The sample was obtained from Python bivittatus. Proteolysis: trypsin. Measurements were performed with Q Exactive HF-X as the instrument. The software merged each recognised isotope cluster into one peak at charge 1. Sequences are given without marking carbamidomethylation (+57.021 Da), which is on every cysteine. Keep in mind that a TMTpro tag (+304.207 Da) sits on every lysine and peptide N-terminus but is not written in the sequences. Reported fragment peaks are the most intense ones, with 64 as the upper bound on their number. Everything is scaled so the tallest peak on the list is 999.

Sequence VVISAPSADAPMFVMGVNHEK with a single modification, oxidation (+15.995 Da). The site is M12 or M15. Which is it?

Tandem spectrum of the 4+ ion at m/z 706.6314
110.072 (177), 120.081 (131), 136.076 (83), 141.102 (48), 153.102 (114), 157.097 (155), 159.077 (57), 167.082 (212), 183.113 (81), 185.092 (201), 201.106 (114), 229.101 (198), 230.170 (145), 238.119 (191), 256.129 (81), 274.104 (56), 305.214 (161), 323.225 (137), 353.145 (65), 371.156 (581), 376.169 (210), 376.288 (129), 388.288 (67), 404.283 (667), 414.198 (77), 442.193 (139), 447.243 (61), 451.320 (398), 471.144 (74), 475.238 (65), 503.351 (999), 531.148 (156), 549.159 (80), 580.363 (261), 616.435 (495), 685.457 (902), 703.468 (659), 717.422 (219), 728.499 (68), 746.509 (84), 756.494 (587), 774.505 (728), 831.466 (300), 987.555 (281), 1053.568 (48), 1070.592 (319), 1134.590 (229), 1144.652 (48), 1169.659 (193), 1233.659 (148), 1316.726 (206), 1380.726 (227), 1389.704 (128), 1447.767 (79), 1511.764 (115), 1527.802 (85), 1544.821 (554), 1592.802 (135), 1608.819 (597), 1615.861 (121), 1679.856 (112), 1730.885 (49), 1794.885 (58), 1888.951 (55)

Take y7 at 1134.590, y8 at 1233.659 and y9 at 1380.726: this evidence fits M15 and not M12. Position of the modification: M15. Written out: VVISAPSADAPMFVM[+15.9949]GVNHEK.

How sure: 99%
Peak labels:
Imm-H	110.072
Imm-F	120.081
internal-GV	157.097
internal-SA	159.077
internal-PS-H2O	167.082
internal-PS	185.092
internal-PM-CO	201.106
internal-PM	229.101
internal-SAP-H2O	238.119
internal-SAP	256.129
internal-SAD	274.104
cleaved tag	305.214
internal-PSAD	371.156
internal-PMF	376.169
a1	376.288
b1	404.283
internal-PSADA	442.193
y1	451.320
internal-PMFV	475.238
b2	503.351
y2	580.363
b3	616.435
b4-H2O	685.457
b4	703.468
y3	717.422
a5	746.509
b5-H2O	756.494
b5	774.505
y4	831.466
y6	987.555
y7-CH4SO	1070.592
y7	1134.590
b9	1144.652
y8-CH4SO	1169.659
y8	1233.659
y9-CH4SO	1316.726
y9	1380.726
y10-CH4SO	1447.767
y10	1511.764
y11-CH4SO	1544.821
y11	1608.819
y12-CH4SO	1615.861
y12	1679.856
y13-CH4SO	1730.885
y13	1794.885
y15-CH4SO	1888.951